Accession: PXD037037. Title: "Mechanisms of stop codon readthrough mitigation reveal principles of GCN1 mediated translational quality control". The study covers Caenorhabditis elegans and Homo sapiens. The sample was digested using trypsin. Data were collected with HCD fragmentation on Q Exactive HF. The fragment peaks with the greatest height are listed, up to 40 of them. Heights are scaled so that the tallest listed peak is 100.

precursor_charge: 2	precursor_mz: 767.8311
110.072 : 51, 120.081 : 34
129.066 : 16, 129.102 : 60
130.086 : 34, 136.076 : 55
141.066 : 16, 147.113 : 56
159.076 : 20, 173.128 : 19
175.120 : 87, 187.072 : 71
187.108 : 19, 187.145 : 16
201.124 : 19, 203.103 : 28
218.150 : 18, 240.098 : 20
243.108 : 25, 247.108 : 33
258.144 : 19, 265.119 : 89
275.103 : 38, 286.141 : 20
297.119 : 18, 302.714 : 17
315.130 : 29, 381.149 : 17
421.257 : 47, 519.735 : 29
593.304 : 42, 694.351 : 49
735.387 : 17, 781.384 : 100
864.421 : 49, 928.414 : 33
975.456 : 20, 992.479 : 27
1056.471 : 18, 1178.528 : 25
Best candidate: EYGEQM(+15.99)STGDFVR
Posterior probability: 99%
Modifications: oxidation on M6
Theoretical neutral mass: 1533.6406 Da
Mass error: +4.6 ppm
Matched intensity: 61%
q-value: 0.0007
Protein: glucuronosyltransferase (ugt-39, H2KZP8)
Location: 82-94
Taxon: Caenorhabditis elegans
Precursor neutral mass: 1533.648 Da
Matched peaks:
* 175.120 = y1
* 421.257 = y3
* 593.304 = y5
* 694.351 = y6
* 781.384 = y7
* 928.414 = y8
* 1056.471 = y9
* 864.421 = y8-CH4SO
* 992.479 = y9-CH4SO
* 519.735 = y9-H2O++
* 275.103 = b2-H2O
* 265.119 = a2
* 141.066 = int. TG-H2O
* 159.076 = int. TG
* 187.072 = int. GE
* 297.119 = int. GEQ-H2O
* 315.130 = int. GEQ
* 120.081 = immonium F
* 136.076 = immonium Y